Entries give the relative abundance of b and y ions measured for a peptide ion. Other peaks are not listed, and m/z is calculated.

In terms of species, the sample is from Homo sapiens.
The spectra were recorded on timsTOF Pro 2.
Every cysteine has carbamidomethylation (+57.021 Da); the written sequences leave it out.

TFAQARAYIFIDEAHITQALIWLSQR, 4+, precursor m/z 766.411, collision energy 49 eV
249.123[721] = b2
373.701[999] = b7++
390.210[538] = y3
503.294[597] = y4
519.256[514] = b5
641.851[378] = b11++
689.373[390] = y5
746.394[426] = b7
802.457[290] = y6
867.934[591] = b15++
909.458[343] = b8
915.541[130] = y7
974.999[426] = b17++
986.578[390] = y8
1022.542[485] = b9
1039.029[532] = b18++
1074.547[479] = b19++
1131.089[467] = b20++
1169.610[325] = b10
1215.684[148] = y10
1282.694[266] = b11
1328.769[160] = y11
1397.721[290] = b12
1526.764[165] = b13
1597.801[290] = b14
1780.934[154] = y15

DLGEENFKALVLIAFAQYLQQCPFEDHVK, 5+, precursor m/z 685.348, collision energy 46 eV
383.240[733] = y3
544.225[483] = b5
608.814[999] = b11++
627.310[782] = y5
805.336[208] = b7
871.431[533] = y7
933.431[433] = b8
1004.468[275] = b9
1031.462[541] = y8
1117.552[258] = b10
1159.520[599] = y9
1216.621[450] = b11
1287.579[117] = y10
1329.705[691] = b12
1400.663[250] = y11

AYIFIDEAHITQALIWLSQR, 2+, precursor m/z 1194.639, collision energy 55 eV
495.260[756] = b4
689.373[999] = y5
723.371[546] = b6
915.541[579] = y7
923.451[554] = b8
986.578[411] = y8
1060.510[294] = b9
1114.637[504] = y9
1173.594[596] = b10
1215.684[705] = y10
1274.642[462] = b11
1328.769[445] = y11
1402.700[445] = b12
1465.827[672] = y12
1473.737[386] = b13
1536.865[562] = y13
1665.907[512] = y14
1780.934[210] = y15
1894.018[395] = y16

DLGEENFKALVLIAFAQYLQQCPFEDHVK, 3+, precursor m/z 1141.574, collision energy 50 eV
383.240[417] = y3
498.267[285] = y4
608.814[727] = b11++
627.310[600] = y5
665.356[480] = b12++
721.898[594] = b13++
757.417[550] = b14++
774.378[379] = y6
782.367[455] = y12++
805.336[354] = b7
830.951[329] = b15++
846.396[398] = y13++
866.469[879] = b16++
871.431[999] = y7
930.499[873] = b17++
933.431[70] = b8
955.449[468] = y15++
990.967[569] = y16++
1004.468[360] = b9
1012.030[367] = b18++
1031.462[424] = y8
1047.509[512] = y17++
1068.572[436] = b19++
1117.552[316] = b10
1132.602[411] = b20++
1153.586[303] = y19++
1159.520[354] = y9
1210.128[386] = y20++
1216.621[576] = b11
1245.646[221] = y21++
1276.646[63] = b22++
1287.579[335] = y10
1329.705[145] = b12
1400.663[348] = y11
1442.789[247] = b13
1513.826[303] = b14
1563.726[525] = y12
1589.271[360] = b27++
1660.895[196] = b15
1691.785[278] = y13
1731.932[379] = b16
1762.822[297] = y14
1859.990[63] = b17
1909.890[164] = y15
1980.927[228] = y16

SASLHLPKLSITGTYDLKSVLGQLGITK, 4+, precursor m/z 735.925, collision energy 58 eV
418.266[760] = y4
474.287[125] = b9++
496.251[999] = b5
531.350[613] = y5
609.336[454] = b6
716.430[579] = y7
1015.615[818] = y10
1034.599[919] = b10
1147.683[114] = b11
1371.821[488] = y13